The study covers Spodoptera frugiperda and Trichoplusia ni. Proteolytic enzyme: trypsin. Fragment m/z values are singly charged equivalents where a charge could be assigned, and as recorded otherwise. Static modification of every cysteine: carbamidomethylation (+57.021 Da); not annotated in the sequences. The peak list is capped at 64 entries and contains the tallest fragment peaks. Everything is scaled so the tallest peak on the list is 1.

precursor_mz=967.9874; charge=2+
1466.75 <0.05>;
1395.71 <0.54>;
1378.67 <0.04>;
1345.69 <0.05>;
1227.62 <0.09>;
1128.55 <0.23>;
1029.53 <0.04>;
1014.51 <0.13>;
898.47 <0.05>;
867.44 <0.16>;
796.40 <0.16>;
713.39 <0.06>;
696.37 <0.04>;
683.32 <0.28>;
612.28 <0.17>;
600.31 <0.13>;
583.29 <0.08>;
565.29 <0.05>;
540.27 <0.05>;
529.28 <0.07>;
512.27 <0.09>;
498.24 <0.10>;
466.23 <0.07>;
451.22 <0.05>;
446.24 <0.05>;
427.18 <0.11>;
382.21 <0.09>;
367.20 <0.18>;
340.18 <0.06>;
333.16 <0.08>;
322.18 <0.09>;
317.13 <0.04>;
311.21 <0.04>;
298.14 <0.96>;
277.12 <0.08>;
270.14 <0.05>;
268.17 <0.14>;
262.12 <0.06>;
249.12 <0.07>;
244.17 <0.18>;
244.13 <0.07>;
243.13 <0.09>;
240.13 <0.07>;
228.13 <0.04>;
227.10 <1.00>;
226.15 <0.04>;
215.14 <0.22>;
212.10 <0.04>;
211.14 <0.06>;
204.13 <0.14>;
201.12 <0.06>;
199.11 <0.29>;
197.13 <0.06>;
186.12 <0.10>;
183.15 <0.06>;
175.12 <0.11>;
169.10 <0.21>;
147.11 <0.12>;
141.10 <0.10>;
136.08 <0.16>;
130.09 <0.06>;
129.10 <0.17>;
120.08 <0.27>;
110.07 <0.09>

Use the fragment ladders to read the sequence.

The neutral mass is 1933.960 Da for the 2+ precursor at m/z 967.9874.

y-ion ladder, read starting at the C-terminus, from H2O plus a proton (19.018):
y1 147.11: +128.09 = K
y2 204.13: +57.02 = G
y3 367.20: +163.07 = Y
y4 498.24: +131.04 = M
y5 612.28: +114.04 = N
y6 683.32: +71.04 = A
y7 796.40: +113.08 = L/I
y8 867.44: +71.04 = A
y9 1014.51: +147.07 = F
y10 1128.55: +114.04 = N
y11 1227.62: +99.07 = V
y13 1395.71: +168.09 = a gap (could be A + P, in either order)
y14 1466.75: +71.04 = A
Spacing between the final y ion and MH+: 468.22 = an unassigned stretch

b ladder, read from the N-terminal end, beginning with a proton (1.007):
b2 243.13: +242.12 = a gap (could be E + L/I, or K + N, in either order)
b ion 540.27: +297.14 = an unassigned stretch

Between the cleavages of b 243.13 and y 1466.75, by the precursor mass: 226.09 = a gap (could be E + P, in either order)

Combined: [gap 242.12][gap 226.09]A[gap 168.09]VNFALANMYGK. These steps give only the mass of each gap. L is written for L/I.

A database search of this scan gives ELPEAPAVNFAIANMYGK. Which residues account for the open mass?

- EL: calculated 242.127, observed 242.12
- PE: calculated 226.095, observed 226.09
- PA: calculated 168.090, observed 168.09
Peptide mass: 1933.961 Da (calculated).

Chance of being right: 99%
Fragment matches:
120.08 → imm. F
129.10 → y1-H2O
130.09 → y1-NH3
136.08 → imm. Y
147.11 → y1
186.12 → y2-H2O
204.13 → y2
215.14 → a2
240.13 → int. APA
243.13 → b2
268.17 → int. PAV
298.14 → int. PEA
317.13 → int. ANM
322.18 → b3-H2O
333.16 → int. NFA
367.20 → y3
382.21 → int. PAVN
446.24 → int. NFAI
451.22 → b4-H2O
466.23 → int. PEAPA
498.24 → y4
512.27 → a5
529.28 → int. PAVNF
540.27 → b5
565.29 → int. PEAPAV
600.31 → int. PAVNFA
612.28 → y5
683.32 → y6
796.40 → y7
867.44 → y8
1014.51 → y9
1128.55 → y10
1227.62 → y11
1378.67 → y13-NH3
1395.71 → y13
1466.75 → y14